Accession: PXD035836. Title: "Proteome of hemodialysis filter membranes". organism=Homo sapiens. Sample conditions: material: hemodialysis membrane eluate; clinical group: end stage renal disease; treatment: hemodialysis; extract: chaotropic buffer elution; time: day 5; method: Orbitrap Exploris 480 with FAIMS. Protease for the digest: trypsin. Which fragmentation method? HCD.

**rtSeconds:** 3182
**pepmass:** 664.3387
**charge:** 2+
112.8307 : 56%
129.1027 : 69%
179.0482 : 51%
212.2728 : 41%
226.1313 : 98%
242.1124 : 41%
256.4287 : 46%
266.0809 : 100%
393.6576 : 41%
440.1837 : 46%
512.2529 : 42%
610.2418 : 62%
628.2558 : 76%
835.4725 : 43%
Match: ASAGPQPLLVQSC(+57.02) [90%]
Formula: C56H94N16O19S | Calculated mass: 1326.6602 Da | Error: +2.0 ppm | Intensity explained: 29% | Bond coverage: 4 of 12 | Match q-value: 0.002 | Protein: Talin-1 (TLN1, Q9Y490) | Protein's organism: Homo sapiens | Specificity: one end was not made by the enzyme
Peak identities:
266.0809: y2
179.0482: y1
835.4725: b9
512.2529: b6